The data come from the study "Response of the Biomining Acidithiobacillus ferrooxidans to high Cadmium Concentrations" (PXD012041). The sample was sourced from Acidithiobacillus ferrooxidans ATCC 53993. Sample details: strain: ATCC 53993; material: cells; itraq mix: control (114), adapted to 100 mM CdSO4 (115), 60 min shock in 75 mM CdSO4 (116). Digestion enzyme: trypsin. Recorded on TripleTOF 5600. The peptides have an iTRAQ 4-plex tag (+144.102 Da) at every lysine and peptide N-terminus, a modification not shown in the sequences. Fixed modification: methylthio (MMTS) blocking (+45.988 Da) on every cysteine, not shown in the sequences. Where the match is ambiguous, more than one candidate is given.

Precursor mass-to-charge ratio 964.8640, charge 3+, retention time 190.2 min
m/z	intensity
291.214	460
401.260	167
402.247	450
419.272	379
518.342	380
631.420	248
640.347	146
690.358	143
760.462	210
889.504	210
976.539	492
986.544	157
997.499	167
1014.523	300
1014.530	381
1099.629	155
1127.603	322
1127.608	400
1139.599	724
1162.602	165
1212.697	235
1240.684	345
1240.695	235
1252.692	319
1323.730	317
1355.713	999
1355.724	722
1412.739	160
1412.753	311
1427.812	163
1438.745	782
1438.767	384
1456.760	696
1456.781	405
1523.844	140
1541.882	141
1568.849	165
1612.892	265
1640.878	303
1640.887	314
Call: INERVEELLDTIAIYSEELVQK, probability 99%
Calculated mass: 2891.5735 Da; Precursor mass error: -1.2 ppm; Matched intensity: 60%; Protein: YtxH domain-containing protein (DN052_14240, A0A2W1K0I4); Residues: 65-86; Organism: Acidithiobacillus ferrooxidans; Observed mass: 2891.570 Da
Labelled peaks: y1 = 291.214 | y2 = 419.272 | y3 = 518.342 | y4 = 631.420 | y5 = 760.462 | y6 = 889.504 | y7 = 976.539 | y8 = 1139.599 | y9 = 1252.692 | y10 = 1323.730 | b7 = 1014.530 | b8 = 1127.608 | b9 = 1240.695 | b10 = 1355.724 | b11 = 1456.781 | b13 = 1640.887 | y2-H2O = 401.260 | y2-NH3 = 402.247 | b4-NH3 = 640.347 | b7-NH3 = 997.499 | b11-H2O = 1438.767 | a9 = 1212.697 | a13 = 1612.892